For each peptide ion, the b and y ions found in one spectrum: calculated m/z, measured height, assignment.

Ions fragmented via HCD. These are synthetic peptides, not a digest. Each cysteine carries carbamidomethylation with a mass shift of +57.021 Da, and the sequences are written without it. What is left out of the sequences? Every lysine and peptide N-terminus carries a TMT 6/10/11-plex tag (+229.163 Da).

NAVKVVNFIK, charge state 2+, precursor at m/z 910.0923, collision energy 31
376.276 <100> = y1
415.250 <13> = b2
489.360 <29> = y2
514.319 <12> = b3
636.428 <20> = y3
665.916 <11> = b8 2+
722.458 <27> = b9 2+
738.489 <17> = y9 2+
750.471 <20> = y4
849.540 <32> = y5
871.577 <23> = b4
948.608 <24> = y6
970.645 <28> = b5
1069.713 <23> = b6
1183.756 <13> = b7
1305.866 <13> = y7
1330.825 <13> = b8
1443.909 <28> = b9

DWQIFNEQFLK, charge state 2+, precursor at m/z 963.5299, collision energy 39
345.197 <100> = b1
376.276 <83> = y1
489.360 <35> = y2
504.290 <2> = y6 2+
531.276 <37> = b2
636.428 <24> = y3
659.335 <92> = b3
764.487 <15> = y4
772.419 <36> = b4
893.529 <8> = y5
919.488 <14> = b5
1007.572 <11> = y6
1033.530 <10> = b6
1154.641 <16> = y7
1162.573 <10> = b7
1267.725 <6> = y8
1290.632 <6> = b8
1395.783 <1> = y9
1437.700 <2> = b9

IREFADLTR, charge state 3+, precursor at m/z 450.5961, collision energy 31
175.119 <29> = y1
250.181 <12> = b2 2+
276.167 <6> = y2
314.703 <9> = b3 2+
343.254 <4> = b1
388.237 <3> = b4 2+
389.251 <41> = y3
423.755 <4> = b5 2+
481.269 <100> = b6 2+
504.278 <26> = y4
537.811 <19> = b7 2+
575.315 <21> = y5
588.335 <17> = b8 2+
722.383 <10> = y6
851.426 <5> = y7
961.530 <2> = b6
1074.615 <1> = b7

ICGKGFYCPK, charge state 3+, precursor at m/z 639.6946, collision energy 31
343.254 <41> = b1
376.276 <21> = y1
459.286 <16> = b4 2+
473.328 <76> = y2
487.797 <10> = b5 2+
503.285 <7> = b2
561.331 <49> = b6 2+
633.359 <44> = y3
642.862 <49> = b7 2+
679.389 <6> = y7 2+
707.899 <25> = y8 2+
722.878 <66> = b8 2+
787.915 <100> = y9 2+
796.422 <24> = y4
943.491 <5> = y5
1000.512 <16> = y6
1284.718 <5> = b7
1444.748 <7> = b8

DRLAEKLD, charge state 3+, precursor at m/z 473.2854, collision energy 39
134.045 <8> = y1
247.129 <14> = y2
251.153 <48> = b2 2+
307.695 <5> = b3 2+
343.213 <6> = b4 2+
345.197 <100> = b1
407.735 <30> = b5 2+
459.279 <23> = y6 2+
501.298 <10> = b2
537.329 <27> = y7 2+
604.387 <30> = y3
733.429 <18> = y4
804.466 <12> = y5
814.462 <17> = b5
917.551 <10> = y6

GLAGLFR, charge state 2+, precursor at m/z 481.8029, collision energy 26
175.119 <77> = y1
287.192 <7> = b1
322.187 <4> = y2
400.276 <13> = b2
471.313 <9> = b3
492.293 <7> = y4
528.334 <29> = b4
563.330 <16> = y5
641.418 <100> = b5
676.414 <8> = y6
788.487 <60> = b6